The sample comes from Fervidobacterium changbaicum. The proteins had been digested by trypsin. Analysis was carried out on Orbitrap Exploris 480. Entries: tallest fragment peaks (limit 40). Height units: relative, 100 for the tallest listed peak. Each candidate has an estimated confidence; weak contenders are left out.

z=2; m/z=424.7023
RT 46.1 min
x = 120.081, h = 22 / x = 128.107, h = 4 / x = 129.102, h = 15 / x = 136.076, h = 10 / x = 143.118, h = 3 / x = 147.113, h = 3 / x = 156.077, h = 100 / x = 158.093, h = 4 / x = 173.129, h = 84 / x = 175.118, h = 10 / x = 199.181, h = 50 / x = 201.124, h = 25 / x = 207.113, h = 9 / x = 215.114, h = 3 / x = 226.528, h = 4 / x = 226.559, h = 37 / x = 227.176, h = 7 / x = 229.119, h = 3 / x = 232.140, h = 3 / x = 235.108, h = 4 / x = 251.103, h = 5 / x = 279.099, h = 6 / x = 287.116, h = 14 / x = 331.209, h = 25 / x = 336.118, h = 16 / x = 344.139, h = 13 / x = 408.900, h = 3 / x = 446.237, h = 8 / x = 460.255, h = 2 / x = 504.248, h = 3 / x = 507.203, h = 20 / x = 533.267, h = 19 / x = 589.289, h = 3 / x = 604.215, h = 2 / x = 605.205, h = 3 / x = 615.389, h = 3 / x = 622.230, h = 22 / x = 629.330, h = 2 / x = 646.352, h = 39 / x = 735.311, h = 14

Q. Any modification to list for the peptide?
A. Nope.

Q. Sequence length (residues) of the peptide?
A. The peptide has 7 residues.

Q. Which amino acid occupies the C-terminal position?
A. Residue: histidine (H).

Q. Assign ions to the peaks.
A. Imm-Y (136.076), y1 (156.077), a2 (199.181), int(LD-CO) (201.124), b2 (227.176), int(LD) (229.119), int(DY-CO) (251.103), int(DY) (279.099), y2 (287.116), int(DYG) (336.118), y3 (344.139), y4 (507.203), y5-H2O (604.215), y5 (622.230), y6 (735.311)

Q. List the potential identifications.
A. ILDYGMH - 99%

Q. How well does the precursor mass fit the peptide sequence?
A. The calculated value is m/z 424.7022, and the resulting error is +0.3 ppm.

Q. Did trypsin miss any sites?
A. No, none.

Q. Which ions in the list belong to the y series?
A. y1, y2, y3, y4, y5 and y6.